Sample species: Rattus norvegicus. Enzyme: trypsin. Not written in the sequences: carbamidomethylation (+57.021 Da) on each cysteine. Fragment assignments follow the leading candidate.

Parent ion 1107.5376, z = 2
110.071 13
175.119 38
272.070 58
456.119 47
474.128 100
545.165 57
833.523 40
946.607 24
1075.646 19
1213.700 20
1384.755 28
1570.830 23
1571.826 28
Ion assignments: y1 +R (175.119), y7 (833.523), y8 +I (946.607), y9 +E (1075.646), y12 +GDH (1384.755), y13 +W (1570.830), b2 +CQ[Ammonia-loss] (272.070), b4 +SD (474.128), b5 +A (545.165), b4-18 (456.119), immonium H (110.071), y13 M+1 (1571.826)
Candidate sequences: {"CQ[Ammonia-loss]SDAVWGDHEIGYLLLVR": "more likely than not"}
Observed mass: 2213.061 Da